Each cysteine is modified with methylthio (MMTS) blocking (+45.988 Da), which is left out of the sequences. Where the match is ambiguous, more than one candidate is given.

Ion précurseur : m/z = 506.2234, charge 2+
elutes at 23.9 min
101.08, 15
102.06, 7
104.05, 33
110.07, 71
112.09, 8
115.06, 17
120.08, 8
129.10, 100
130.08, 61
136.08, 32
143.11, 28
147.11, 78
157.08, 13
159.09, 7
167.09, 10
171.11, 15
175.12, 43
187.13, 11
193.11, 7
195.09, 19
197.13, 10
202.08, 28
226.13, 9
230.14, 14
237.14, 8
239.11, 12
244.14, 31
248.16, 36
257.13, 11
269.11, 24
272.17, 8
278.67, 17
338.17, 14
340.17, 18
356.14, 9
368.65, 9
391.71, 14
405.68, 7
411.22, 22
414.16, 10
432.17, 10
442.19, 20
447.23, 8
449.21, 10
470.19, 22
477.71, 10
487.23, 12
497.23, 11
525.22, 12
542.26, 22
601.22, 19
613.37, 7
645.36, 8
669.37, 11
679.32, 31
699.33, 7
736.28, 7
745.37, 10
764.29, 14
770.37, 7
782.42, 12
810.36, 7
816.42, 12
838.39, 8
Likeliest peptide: GGSMHMYTK [confident]
Chemical formula: C42H66N12O13S2
Monoisotopic mass: 1010.4314 Da
Share of listed intensity explained: 49%
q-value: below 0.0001
Taxon: Gallus gallus
Neutral mass: 1010.432 Da
Order not fixed by the main ion series: none
Peak annotations: y(1) = 147.11, y(2) = 248.16, y(3) = 411.22, y(4) = 542.26, y(5) = 679.32, y(5)^2 = 340.17, y(6) = 810.36, y(6)^2 = 405.68, y(7)^2 = 449.21, y(8)^2 = 477.71, b(3) = 202.08, b(5) = 470.19, b(6) = 601.22, b(7) = 764.29, y(1)-17 = 130.08, a(5) = 442.19, int(MH) = 269.11, int(SMH) = 356.14, int(HMY) = 432.17, immonium M = 104.05, immonium H = 110.07, immonium Y = 136.08

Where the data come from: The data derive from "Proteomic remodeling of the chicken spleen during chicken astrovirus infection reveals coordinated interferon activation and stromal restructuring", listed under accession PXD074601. Biological source: Gallus gallus. Sample details: strain: specific-pathogen-free White Leghorn; material: spleen; time: 4 days post-infection. The proteins had been digested by trypsin. Run on Q Exactive.